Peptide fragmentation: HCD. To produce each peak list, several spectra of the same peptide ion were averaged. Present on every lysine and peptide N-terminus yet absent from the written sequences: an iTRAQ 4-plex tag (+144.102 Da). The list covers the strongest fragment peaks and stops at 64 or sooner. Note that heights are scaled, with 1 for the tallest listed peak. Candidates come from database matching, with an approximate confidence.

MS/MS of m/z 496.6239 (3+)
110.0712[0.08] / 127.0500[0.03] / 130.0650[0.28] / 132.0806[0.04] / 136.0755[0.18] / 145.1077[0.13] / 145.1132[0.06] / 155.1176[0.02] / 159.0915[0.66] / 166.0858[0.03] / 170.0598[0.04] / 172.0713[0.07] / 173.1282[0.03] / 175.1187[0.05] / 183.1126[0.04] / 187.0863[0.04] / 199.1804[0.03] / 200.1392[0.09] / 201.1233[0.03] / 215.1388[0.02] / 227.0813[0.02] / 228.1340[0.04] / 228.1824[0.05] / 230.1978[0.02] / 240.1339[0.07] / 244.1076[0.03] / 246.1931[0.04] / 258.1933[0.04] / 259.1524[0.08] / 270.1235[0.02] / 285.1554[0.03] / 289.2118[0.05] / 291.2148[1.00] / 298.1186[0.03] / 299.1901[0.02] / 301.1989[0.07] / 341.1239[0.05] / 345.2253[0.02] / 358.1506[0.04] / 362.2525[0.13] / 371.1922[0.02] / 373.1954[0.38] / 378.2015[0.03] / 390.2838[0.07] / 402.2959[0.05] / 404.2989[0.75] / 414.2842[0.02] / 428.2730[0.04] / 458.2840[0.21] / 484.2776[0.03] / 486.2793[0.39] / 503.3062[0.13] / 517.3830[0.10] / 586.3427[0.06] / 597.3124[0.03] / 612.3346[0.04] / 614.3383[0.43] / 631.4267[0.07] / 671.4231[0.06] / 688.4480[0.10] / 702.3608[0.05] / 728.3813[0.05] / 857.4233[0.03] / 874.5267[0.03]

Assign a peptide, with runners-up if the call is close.
NNLQWGNILK (0.99)

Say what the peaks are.
145.1077: whole tag
159.0915: imm W
172.0713: int. GN
200.1392: int. NL-CO
228.1340: int. NL
244.1076: int. WG
259.1524: b1
285.1554: int. GNI
291.2148: y1
358.1506: int. WGN
373.1954: b2
404.2989: y2
458.2840: a3
486.2793: b3
517.3830: y3
586.3427: a4
597.3124: b4-NH3
614.3383: b4
631.4267: y4
671.4231: y5-NH3
688.4480: y5
874.5267: y6

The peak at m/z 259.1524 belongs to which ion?
The signal at m/z 259.1524 corresponds to b1, namely the first residue (N), charge 1+.

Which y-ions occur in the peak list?
y1, y2, y3, y4, y5 and y6.

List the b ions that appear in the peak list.
b1, b2, b3 and b4.